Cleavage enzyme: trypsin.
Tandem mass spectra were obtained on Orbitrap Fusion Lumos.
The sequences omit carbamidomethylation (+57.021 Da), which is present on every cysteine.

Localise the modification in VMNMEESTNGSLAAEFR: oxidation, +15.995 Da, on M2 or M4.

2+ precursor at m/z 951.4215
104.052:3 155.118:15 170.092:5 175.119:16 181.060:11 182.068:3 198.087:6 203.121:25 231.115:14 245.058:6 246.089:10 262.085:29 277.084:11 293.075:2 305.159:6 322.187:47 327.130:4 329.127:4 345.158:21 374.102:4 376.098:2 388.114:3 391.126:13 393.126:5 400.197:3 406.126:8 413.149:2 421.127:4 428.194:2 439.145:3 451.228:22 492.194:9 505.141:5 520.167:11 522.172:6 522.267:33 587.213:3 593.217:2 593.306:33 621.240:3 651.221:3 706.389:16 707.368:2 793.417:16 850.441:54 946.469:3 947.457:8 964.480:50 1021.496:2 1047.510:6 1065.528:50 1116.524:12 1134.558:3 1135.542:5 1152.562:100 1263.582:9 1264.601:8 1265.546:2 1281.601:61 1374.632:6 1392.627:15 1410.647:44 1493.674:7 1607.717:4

The modification resides on M4; written in full, VMNM(ox)EESTNGSLAAEFR. A fit to b2 at 231.115 and b3 at 345.158 is obtained with M4 and not with M2.

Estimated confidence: very strong
Ion assignments:
- y11, 1152.562
- y12, 1281.601
- y8, 850.441
- y9, 964.480
- y10, 1065.528
- y2, 322.187
- y13, 1410.647
- y4, 522.267
- y5, 593.306
- NM(ox) internal, 262.085
- a2, 203.121
- y3, 451.228
- b3, 345.158
- y1, 175.119
- y7, 793.417
- y6, 706.389
- y13-H2O, 1392.627
- b2, 231.115
- NM(ox)E internal, 391.126
- NM(ox)EE internal, 520.167
- M(ox)E internal, 277.084
- MN internal, 246.089
- b4, 492.194
- y12-H2O, 1263.582
- y9-NH3, 947.457
- M(ox)EE internal, 406.126
- y14-CH4SO, 1493.674
- y10-H2O, 1047.510
- y2-NH3, 305.159
- MNM(ox) internal, 393.126
- y11-NH3, 1135.542
- y15-CH4SO, 1607.717
- y11-H2O, 1134.558
- immonium M, 104.052
- y9-H2O, 946.469
- M(ox)EE-H2O internal, 388.114
- b5, 621.240
- b4-CH4SO, 428.194